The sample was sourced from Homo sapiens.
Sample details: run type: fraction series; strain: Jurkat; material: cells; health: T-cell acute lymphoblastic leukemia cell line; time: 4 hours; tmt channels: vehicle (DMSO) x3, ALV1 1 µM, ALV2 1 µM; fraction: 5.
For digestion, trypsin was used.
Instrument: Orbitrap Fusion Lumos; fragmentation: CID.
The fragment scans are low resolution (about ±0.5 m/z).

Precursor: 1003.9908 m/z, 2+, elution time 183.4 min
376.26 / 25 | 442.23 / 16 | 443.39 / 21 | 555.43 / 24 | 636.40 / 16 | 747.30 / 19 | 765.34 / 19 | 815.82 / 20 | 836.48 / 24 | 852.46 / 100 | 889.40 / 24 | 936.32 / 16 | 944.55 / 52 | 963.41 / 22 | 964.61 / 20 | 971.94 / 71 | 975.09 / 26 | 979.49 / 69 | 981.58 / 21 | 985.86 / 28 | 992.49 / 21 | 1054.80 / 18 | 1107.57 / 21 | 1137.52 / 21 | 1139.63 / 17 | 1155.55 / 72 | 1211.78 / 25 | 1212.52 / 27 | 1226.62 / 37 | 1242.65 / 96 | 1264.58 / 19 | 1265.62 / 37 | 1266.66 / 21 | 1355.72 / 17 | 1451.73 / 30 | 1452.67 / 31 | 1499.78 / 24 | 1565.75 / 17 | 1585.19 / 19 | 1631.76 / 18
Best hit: NDFMGSLSFGVSELM[Oxidation]K[TMT6plex], near certain
Modifications: oxidation on M15 and a TMT 6/10/11-plex tag on K16 | Elemental formula: C85[13C]4H140N19[15N]O28S2 | Share of listed intensity explained: 39% | Bond coverage: 8 of 15 | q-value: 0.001 | Organism: Homo sapiens | Observed mass: 2005.967 Da | Stretches of unproven order: N1-D2, G5-S6, S8-V11, S12-E13, L14-M15
Fragment annotation: 376.26: y1; 636.40: y3; 747.30: b7-H2O; 765.34: b7 or y4; 815.82: y13^2; 852.46: y5; 889.40: y14^2; 1137.52: b11-H2O; 1155.55: y8 or b11; 1242.65: y9; 1355.72: y10; 1499.78: y12; 1631.76: b15